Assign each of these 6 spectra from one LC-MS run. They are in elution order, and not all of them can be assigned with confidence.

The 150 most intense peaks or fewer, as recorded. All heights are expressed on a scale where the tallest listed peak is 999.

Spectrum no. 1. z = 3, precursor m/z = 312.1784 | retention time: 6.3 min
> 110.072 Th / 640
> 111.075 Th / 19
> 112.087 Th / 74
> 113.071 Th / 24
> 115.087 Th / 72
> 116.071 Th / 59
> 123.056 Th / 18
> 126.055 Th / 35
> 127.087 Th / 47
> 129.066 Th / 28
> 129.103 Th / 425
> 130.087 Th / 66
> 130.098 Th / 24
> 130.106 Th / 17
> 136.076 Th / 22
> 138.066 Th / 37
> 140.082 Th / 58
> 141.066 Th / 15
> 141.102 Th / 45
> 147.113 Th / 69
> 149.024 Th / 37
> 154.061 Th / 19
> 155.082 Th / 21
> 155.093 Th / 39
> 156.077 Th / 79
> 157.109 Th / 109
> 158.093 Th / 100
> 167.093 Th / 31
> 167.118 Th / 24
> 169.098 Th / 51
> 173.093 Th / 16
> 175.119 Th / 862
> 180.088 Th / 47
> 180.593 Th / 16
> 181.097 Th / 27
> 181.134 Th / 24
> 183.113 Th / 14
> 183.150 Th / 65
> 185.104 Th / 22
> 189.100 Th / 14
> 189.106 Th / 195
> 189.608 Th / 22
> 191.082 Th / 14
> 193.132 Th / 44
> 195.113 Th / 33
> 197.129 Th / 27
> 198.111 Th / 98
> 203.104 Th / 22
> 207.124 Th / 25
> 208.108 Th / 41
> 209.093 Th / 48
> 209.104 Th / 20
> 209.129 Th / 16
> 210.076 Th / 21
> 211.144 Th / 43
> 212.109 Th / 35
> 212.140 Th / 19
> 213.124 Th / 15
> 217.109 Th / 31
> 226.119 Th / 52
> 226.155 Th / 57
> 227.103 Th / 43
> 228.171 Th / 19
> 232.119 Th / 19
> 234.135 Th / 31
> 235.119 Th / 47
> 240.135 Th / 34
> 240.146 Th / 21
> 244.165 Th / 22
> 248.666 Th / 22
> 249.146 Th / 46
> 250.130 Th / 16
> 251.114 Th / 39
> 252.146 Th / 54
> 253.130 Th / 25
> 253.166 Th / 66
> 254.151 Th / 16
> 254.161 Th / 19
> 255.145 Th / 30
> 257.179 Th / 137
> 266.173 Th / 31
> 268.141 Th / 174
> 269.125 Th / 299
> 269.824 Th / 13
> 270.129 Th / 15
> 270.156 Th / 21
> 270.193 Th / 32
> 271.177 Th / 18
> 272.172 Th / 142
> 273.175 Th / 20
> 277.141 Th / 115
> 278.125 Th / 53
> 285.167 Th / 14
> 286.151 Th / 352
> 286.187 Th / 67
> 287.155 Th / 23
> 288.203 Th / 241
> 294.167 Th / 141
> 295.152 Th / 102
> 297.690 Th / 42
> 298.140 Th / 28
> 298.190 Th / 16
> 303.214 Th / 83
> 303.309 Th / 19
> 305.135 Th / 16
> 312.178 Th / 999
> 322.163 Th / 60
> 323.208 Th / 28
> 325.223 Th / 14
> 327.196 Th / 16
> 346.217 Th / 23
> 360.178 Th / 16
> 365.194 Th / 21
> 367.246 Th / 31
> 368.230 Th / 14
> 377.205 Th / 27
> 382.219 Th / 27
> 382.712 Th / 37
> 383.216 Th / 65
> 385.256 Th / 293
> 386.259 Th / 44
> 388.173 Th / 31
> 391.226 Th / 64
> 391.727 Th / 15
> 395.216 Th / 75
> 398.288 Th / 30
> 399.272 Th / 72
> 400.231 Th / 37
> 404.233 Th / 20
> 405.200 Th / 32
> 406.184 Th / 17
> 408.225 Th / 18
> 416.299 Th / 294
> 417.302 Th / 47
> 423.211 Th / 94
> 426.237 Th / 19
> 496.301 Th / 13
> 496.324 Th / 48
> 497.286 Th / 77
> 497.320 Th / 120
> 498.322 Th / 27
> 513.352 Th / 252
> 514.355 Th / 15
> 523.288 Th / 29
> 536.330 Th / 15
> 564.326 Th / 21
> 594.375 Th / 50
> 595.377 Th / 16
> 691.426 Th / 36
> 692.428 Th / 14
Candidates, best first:
* RHTLGGHR via the M+1 peak (prob. 0.40)
* PPRSPQPR (prob. 0.25)
The fragments do not clearly separate these candidates.
What each peak is (top candidate):
110.072: H immonium
111.075: H immonium isotope
112.087: R-NH3 immonium
157.109: y1-H2O
158.093: y1-NH3
175.119: y1
185.104: y3++
189.106: b3-H2O++
189.608: b3-H2O++ isotope
198.111: b3++
266.173: a2
270.156: y5++
277.141: b2-NH3
294.167: b2
295.152: y2-NH3
365.194: internal LGGH
377.205: b3-H2O
395.216: b3

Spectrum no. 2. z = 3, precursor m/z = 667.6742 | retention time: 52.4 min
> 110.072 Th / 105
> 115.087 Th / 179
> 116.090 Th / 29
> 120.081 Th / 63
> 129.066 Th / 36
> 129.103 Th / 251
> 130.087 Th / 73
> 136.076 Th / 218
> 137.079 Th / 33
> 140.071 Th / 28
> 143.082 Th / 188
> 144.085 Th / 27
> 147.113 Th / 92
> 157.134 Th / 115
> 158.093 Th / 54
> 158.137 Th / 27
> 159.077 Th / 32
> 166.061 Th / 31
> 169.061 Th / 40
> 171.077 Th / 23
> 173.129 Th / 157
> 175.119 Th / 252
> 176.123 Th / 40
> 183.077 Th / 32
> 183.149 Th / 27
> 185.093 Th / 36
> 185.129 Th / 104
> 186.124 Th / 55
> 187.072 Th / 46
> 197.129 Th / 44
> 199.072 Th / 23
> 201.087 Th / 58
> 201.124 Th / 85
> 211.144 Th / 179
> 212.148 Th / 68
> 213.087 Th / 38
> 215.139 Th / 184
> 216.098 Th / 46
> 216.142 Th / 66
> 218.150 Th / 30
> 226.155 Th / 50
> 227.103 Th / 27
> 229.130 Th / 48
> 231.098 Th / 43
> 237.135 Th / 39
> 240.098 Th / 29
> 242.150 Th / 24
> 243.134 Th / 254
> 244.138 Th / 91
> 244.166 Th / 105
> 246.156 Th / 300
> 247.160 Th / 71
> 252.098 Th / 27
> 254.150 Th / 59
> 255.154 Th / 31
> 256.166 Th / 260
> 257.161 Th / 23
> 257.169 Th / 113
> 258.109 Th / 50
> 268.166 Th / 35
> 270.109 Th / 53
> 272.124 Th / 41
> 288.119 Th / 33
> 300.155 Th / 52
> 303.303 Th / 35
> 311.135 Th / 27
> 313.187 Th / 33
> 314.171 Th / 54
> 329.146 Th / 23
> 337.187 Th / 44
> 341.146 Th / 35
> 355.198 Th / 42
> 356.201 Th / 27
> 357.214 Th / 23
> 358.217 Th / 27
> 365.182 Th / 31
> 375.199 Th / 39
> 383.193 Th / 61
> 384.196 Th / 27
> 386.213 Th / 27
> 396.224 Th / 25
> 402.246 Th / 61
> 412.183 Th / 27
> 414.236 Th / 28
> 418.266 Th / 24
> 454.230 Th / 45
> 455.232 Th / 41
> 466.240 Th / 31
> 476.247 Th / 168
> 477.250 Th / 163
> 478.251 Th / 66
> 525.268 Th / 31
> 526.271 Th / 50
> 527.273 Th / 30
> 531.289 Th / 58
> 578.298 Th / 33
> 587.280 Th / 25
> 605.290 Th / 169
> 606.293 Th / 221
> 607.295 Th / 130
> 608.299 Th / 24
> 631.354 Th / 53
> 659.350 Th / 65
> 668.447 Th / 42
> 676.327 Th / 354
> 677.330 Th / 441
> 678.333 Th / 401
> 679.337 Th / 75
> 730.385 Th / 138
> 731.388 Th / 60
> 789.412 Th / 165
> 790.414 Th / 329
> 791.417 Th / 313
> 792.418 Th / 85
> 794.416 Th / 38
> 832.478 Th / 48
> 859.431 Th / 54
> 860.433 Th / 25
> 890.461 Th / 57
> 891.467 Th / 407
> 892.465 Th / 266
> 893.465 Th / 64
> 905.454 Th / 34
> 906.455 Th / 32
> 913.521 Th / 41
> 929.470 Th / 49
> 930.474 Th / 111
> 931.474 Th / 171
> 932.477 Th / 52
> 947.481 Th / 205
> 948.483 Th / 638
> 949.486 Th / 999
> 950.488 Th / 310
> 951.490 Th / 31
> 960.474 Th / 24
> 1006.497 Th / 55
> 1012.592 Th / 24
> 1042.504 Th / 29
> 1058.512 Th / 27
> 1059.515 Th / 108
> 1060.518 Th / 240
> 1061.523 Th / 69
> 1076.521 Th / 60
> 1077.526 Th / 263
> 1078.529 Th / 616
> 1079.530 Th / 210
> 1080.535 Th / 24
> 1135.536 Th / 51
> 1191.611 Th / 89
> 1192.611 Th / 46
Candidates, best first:
* GKLQALEGENTEAQELNR via the M+1 peak (prob. 0.65)
* GKLQALEGEN[Deamidated]TEAQELNR (prob. 0.10)
Deamidation and a 13C precursor both add about 1 Da.
What each peak is (top candidate):
158.093: y1-NH3
175.119: y1
176.123: y1 isotope
186.124: b2
402.246: y3
531.289: y4
659.350: y5
730.385: y6
731.388: y6 isotope
859.431: y7
860.433: y7 isotope
960.474: y8

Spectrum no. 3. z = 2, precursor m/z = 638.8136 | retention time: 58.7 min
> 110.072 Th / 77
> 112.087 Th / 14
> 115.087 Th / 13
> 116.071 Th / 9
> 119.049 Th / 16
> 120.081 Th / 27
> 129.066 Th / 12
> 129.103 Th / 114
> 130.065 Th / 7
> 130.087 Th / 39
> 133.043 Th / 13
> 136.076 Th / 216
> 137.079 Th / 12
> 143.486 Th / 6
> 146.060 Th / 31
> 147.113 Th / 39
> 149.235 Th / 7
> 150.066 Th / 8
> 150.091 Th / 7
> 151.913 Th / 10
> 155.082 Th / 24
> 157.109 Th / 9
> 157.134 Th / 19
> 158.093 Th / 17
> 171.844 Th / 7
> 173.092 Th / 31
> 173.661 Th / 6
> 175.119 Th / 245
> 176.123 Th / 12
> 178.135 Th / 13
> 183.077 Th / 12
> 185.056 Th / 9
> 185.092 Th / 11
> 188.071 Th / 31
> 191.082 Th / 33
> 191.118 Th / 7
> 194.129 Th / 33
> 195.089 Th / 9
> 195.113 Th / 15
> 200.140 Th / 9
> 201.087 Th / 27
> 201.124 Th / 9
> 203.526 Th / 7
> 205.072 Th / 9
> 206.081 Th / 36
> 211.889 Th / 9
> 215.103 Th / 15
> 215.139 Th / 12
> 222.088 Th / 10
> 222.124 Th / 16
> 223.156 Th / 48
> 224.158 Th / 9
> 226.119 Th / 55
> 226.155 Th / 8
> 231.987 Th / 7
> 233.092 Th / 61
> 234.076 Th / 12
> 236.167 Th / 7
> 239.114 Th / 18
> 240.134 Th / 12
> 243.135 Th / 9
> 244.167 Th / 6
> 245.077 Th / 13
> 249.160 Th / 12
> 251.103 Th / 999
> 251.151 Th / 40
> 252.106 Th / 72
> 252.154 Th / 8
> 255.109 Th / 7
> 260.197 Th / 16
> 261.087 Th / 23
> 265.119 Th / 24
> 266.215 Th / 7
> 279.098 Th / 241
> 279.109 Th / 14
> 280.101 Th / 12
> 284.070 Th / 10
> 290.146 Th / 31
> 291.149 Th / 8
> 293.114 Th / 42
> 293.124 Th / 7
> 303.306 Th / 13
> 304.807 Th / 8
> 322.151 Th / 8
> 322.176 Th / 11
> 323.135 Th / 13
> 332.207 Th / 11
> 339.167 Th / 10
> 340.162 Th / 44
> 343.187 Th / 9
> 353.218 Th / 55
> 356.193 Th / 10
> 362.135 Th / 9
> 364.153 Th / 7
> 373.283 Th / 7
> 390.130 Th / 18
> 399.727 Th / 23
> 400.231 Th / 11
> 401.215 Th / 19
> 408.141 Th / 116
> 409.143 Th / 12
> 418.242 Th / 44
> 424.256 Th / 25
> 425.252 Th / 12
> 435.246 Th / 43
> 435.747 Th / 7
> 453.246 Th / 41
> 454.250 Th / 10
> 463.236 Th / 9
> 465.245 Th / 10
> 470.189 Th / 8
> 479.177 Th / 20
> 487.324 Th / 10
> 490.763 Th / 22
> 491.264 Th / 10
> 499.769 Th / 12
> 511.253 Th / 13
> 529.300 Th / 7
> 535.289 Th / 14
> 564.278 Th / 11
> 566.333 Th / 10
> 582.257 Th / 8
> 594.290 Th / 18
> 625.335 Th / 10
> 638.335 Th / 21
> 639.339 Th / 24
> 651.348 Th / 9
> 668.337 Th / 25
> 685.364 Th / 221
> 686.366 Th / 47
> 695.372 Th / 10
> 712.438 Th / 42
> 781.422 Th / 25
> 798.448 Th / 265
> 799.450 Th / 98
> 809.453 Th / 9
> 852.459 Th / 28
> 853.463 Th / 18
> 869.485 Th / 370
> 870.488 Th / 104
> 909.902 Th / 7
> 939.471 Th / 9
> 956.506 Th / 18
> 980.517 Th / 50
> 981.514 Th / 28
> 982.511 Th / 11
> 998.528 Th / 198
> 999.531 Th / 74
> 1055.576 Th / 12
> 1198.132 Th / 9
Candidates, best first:
* DYEALN[Ammonia-loss]GLKDR (prob. 0.70)
What each peak is:
112.087: R-NH3 immonium
136.076: Y immonium
137.079: Y immonium isotope
157.109: y1-H2O
158.093: y1-NH3
173.092: internal EA-CO
175.119: y1
176.123: y1 isotope
183.077: internal EA-H2O
201.087: internal EA
251.103: a2
252.106: a2 isotope
261.087: b2-H2O
265.119: internal YE-CO
279.098: b2
280.101: b2 isotope
290.146: y2
291.149: y2 isotope
293.114: internal YE
339.167: internal ALN[Ammonia-loss]G
343.187: y6++
364.153: internal YEA
390.130: b3-H2O
399.727: y7++
400.231: y3-H2O
401.215: y3-NH3
408.141: b3
409.143: b3 isotope
418.242: y3
435.246: y8++
435.747: y8++ isotope
479.177: b4
490.763: y9-H2O++
491.264: y9-H2O++ isotope
499.769: y9++
668.337: y6-NH3
685.364: y6
686.366: y6 isotope
781.422: y7-NH3
798.448: y7
799.450: y7 isotope
852.459: y8-NH3
853.463: y8-NH3 isotope
869.485: y8
870.488: y8 isotope
980.517: y9-H2O
981.514: y9-H2O isotope
982.511: y9-H2O 2nd isotope
998.528: y9
999.531: y9 isotope

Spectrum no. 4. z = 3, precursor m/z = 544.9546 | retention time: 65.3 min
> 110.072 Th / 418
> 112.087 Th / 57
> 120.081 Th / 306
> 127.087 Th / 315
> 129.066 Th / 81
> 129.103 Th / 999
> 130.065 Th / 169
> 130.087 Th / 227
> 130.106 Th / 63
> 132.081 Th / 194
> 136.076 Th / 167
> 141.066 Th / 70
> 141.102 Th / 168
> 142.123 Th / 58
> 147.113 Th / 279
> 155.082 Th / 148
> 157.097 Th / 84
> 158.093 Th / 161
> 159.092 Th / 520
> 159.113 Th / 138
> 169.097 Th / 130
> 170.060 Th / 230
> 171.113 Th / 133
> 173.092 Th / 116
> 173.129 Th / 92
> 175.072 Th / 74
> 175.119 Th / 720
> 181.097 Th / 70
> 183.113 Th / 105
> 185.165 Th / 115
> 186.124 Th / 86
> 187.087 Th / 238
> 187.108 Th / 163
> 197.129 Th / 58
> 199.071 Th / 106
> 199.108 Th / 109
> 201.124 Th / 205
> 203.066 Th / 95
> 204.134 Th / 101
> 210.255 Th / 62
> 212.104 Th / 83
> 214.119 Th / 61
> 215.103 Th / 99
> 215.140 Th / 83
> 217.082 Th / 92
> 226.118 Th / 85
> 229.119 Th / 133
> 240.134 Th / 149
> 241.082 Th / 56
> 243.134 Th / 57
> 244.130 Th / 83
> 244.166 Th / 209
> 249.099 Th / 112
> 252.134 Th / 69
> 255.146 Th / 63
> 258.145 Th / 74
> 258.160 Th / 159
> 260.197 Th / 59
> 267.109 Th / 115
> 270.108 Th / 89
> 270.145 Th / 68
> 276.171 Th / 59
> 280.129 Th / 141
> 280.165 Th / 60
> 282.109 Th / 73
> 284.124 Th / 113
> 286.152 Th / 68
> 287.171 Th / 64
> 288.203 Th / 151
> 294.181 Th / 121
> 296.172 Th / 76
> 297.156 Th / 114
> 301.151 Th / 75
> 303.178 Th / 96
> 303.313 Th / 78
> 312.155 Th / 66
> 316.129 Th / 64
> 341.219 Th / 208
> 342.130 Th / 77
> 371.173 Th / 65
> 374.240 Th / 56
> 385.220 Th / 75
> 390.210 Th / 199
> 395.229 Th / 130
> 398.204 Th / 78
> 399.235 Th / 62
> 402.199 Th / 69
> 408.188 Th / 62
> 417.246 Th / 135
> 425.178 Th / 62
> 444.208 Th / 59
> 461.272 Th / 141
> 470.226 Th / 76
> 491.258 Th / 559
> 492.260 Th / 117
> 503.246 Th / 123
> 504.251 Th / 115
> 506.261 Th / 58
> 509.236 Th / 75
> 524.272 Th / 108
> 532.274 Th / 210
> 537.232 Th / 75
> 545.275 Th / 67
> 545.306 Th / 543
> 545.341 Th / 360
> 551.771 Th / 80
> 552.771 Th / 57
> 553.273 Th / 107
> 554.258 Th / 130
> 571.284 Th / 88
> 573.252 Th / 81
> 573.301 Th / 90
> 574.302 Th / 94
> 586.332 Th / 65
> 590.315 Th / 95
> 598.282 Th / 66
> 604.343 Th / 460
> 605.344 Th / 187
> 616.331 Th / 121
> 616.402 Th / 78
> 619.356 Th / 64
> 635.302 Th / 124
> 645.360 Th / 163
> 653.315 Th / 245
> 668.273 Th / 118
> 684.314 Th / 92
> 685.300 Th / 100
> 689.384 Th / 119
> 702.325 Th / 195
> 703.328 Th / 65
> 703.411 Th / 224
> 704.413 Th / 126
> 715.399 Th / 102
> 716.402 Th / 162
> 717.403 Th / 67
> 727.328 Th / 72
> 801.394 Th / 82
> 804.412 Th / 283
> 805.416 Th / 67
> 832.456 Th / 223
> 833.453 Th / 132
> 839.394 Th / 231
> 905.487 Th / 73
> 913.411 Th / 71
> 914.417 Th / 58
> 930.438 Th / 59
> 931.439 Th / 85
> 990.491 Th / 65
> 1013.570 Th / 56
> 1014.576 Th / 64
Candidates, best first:
* QK[Carbamidomethyl]AGEMVEVLTSQR (prob. 0.40)
* [Carbamidomethyl]-QKAGEMVEVLTSQR (prob. 0.30)
The fragments leave the site open.
What each peak is (top candidate):
112.087: R-NH3 immonium
158.093: y1-NH3
175.119: y1
286.152: y2-NH3
296.172: b2-H2O
297.156: b2-NH3
303.178: y2
385.220: b3
390.210: y3
491.258: y4
492.260: y4 isotope
553.273: b5-H2O
554.258: b5-NH3
571.284: b5
586.332: y5-H2O
604.343: y5
605.344: y5 isotope
684.314: b6-H2O
685.300: b6-NH3
702.325: b6
703.328: b6 isotope
703.411: y6
704.413: y6 isotope
801.394: b7
832.456: y7
833.453: y7 isotope
913.411: b8-NH3
914.417: b8-NH3 isotope
930.438: b8

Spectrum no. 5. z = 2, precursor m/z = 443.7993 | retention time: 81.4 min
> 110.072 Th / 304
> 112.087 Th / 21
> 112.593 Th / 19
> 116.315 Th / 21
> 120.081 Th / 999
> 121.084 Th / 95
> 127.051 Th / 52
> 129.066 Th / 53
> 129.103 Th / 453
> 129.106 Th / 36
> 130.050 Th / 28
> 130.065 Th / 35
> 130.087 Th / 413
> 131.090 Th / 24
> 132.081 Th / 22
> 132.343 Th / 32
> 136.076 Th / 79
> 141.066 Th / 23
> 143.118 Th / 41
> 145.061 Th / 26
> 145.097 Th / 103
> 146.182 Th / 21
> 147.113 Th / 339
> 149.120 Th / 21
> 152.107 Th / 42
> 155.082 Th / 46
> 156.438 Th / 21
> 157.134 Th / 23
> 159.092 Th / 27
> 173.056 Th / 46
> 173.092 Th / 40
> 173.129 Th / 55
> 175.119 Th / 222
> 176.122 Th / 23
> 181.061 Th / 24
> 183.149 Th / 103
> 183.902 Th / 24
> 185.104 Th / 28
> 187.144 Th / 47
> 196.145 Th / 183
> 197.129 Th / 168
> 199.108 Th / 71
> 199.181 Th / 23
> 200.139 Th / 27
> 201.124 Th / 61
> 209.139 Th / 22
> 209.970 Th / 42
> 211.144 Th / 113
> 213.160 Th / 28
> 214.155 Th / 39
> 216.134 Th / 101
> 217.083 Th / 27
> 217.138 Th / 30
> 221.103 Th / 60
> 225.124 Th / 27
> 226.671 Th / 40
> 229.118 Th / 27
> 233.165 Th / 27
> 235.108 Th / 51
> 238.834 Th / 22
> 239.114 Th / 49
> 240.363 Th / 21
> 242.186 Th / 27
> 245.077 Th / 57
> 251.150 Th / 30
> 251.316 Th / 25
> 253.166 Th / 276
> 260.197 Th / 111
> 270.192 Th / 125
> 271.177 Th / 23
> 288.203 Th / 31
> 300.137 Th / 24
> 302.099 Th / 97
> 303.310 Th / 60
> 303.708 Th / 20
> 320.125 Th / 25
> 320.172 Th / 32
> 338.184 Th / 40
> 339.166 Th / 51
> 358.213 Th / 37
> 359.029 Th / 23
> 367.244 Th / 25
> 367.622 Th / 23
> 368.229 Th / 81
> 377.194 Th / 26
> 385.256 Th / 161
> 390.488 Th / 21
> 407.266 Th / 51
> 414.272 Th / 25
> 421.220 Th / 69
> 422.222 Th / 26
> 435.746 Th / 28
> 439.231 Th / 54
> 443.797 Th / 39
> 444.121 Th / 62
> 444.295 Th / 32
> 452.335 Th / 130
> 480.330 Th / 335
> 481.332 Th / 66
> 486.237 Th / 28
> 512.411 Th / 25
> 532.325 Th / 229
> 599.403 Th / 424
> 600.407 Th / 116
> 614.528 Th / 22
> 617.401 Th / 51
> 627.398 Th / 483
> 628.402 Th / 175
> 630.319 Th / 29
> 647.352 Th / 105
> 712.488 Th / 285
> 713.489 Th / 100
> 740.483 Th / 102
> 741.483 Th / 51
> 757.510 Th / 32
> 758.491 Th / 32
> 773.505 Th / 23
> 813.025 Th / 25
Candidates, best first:
* IRPLFLK (prob. 0.30)
* LRPLFIK (prob. 0.30)
* IRPIFLK (prob. 0.30)
The I/L forms fit the peaks equally well.
What each peak is (top candidate):
112.087: R-NH3 immonium
120.081: F immonium
121.084: F immonium isotope
129.103: y1-H2O
130.087: y1-NH3
131.090: y1-NH3 isotope
147.113: y1
242.186: y2-H2O
253.166: b2-NH3
260.197: y2
270.192: b2
358.213: internal PLF
367.244: b3
407.266: y3
443.797: parent++
444.295: parent++ isotope
452.335: a4
480.330: b4
481.332: b4 isotope
599.403: a5
600.407: a5 isotope
617.401: y5
627.398: b5
628.402: b5 isotope
712.488: a6
713.489: a6 isotope
740.483: b6
741.483: b6 isotope
773.505: y6

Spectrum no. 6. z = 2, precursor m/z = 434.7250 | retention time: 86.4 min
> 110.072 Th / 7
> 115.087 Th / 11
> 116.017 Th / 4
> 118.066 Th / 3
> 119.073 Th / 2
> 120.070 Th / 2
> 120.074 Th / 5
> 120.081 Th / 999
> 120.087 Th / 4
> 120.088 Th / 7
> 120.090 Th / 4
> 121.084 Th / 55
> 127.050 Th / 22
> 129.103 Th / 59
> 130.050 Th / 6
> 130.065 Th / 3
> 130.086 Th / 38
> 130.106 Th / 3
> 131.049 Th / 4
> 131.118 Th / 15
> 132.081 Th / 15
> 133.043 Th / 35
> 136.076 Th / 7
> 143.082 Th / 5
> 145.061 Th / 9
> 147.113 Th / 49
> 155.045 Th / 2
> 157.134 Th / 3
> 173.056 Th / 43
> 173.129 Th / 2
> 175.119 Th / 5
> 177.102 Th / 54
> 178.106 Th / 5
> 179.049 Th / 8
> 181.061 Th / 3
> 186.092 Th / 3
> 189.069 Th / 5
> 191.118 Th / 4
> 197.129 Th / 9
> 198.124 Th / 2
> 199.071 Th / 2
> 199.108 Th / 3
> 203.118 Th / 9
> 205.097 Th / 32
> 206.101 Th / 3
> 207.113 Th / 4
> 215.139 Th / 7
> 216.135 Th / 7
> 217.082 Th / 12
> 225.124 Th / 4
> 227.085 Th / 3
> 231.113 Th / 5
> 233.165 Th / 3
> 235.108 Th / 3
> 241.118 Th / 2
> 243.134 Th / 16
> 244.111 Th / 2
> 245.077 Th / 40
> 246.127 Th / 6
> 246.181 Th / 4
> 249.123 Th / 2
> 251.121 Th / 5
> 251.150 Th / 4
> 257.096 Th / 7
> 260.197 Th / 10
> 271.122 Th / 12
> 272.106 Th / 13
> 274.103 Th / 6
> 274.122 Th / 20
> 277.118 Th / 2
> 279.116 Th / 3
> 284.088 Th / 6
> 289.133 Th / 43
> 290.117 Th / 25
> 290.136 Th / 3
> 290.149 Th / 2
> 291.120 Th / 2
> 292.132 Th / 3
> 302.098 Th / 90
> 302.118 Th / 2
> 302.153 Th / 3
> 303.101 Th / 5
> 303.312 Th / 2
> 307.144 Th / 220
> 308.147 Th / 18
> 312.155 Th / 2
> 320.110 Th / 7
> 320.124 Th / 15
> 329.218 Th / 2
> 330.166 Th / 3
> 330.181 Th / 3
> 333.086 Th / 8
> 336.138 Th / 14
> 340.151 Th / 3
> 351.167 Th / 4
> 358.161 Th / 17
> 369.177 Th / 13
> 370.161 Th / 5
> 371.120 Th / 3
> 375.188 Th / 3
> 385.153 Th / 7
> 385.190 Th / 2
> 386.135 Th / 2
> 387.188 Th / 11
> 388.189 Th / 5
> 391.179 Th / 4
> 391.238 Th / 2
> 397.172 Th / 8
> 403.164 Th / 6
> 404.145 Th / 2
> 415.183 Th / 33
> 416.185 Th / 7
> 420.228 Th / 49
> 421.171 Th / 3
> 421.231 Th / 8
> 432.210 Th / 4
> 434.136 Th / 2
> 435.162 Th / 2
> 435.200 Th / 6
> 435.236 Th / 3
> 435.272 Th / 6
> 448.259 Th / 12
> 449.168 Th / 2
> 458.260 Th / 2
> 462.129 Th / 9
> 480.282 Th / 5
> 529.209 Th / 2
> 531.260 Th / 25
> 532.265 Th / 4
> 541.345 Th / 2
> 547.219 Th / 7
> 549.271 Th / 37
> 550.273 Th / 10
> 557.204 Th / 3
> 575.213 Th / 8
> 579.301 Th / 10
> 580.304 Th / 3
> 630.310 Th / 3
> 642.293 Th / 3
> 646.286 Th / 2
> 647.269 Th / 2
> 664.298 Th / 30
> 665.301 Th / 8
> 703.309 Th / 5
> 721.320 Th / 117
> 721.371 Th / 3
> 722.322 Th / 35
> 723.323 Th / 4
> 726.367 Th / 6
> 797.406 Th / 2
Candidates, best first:
* AAFMGMLK (prob. 0.75)
* VGQYIC[Carbamidomethyl]K via the M+1 peak (prob. 0.05)
The fragments do not clearly separate these candidates.
What each peak is (top candidate):
115.087: a2
120.081: F immonium
129.103: y1-H2O
130.086: y1-NH3
143.082: b2
147.113: y1
189.069: internal MG
251.121: internal FM-CO
260.197: y2
279.116: internal FM
290.149: b3
302.153: internal GML
320.110: internal MGM
336.138: internal FMG
391.238: y3
448.259: y4
579.301: y5
580.304: y5 isotope
726.367: y6
797.406: y7

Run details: Sample organism: Mus musculus. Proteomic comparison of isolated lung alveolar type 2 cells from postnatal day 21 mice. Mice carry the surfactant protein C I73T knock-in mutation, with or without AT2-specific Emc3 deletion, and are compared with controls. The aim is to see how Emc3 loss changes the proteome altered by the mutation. AT2 cells isolated, proteins extracted by MPLEx, reduced, alkylated, trypsin digested, C18 desalted; nanoLC (70 cm C18) on Q Exactive HF-X, data-dependent HCD, label-free. Experimental condition: strain: C57BL/6J; material: isolated lung alveolar type 2 cells; genotype: Sftpc I73T knock-in (I73T/CreERT). Enzyme used for proteolysis: trypsin. Fragmentation mode: HCD.